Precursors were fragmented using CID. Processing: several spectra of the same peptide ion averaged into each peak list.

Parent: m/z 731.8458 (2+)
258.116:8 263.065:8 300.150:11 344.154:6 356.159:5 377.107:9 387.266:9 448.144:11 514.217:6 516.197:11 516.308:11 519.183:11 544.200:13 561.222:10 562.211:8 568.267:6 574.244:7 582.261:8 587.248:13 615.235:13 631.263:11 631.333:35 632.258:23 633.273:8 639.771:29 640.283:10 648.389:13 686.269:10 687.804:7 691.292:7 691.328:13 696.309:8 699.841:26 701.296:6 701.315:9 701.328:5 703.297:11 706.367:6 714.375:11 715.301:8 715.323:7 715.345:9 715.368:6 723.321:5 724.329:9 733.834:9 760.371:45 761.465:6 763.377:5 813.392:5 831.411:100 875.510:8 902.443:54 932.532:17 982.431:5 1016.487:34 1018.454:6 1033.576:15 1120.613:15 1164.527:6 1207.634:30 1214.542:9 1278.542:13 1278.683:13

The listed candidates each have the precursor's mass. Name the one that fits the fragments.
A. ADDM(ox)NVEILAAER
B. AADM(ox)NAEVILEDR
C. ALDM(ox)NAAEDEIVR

C = ALDM(ox)NAAEDEIVR. The matched b and y ions number 1 for A, 3 for B and 15 for C.

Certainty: 0.99
Annotated peaks:
y3	387.266
y4	516.308
y5	631.333
y6	760.371
y7	831.411
y8	902.443
y9	1016.487
y10(2+)	582.261
y11	1278.542
y11(2+)	639.771
y12(2+)	696.309
b3	300.150
b5	561.222
b6	632.258
b7	703.297
y7-H2O	813.392
y11-CH4SO	1214.542
y11-NH3(2+)	631.263
y12-NH3(2+)	687.804
b5-NH3	544.200
b6-CH4SO	568.267
b6-NH3	615.235
b7-NH3	686.269
precursor-CH4SO(2+)	699.841
precursor-NH3(2+)	723.321
int(DM(ox))	263.065
int(DM(ox)N)	377.107
int(DM(ox)NA)	448.144
y11(2+) 13C	640.283